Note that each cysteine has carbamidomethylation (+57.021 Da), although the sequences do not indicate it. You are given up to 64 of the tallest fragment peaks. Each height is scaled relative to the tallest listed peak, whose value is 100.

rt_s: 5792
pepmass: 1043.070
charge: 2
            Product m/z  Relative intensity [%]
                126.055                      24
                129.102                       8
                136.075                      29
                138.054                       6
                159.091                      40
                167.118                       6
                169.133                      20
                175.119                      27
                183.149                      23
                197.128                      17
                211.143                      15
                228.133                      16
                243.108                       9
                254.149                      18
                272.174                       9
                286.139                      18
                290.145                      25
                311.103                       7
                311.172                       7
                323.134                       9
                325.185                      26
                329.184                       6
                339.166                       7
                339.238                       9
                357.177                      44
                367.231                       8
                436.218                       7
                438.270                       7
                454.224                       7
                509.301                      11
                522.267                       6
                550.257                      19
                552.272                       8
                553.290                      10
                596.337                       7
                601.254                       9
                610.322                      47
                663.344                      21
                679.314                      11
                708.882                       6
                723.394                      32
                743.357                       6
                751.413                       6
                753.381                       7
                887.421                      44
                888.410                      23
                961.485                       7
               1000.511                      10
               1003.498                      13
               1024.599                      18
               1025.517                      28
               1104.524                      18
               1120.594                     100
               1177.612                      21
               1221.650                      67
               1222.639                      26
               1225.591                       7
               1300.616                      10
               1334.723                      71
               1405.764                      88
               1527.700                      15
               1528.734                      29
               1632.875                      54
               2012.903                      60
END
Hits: {"AGNPINLAITPGLLTSFTER": "90%"}
Calculated monoisotopic mass: 2084.1266 Da
Matched intensity: 38%
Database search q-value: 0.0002
Observed mass: 2084.125 Da
Residues the ladder does not order: A1-N3, P4-I5, N6-L7, P11-S16, F17-E19
Identified fragments:
  175.119 y1
  243.108 b3
  323.134 b4-17
  325.185 internal NPI
  436.218 b5-17
  438.270 internal PINL
  550.257 b6-17
  552.272 y4
  663.344 b7-17
  751.413 b8
  1120.594 y10
  1221.650 y11
  1334.723 y12
  1405.764 y13
  1632.875 y15

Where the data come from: The sample analysed here came from Apis mellifera. The digesting enzyme was trypsin. The spectra were recorded on Q Exactive.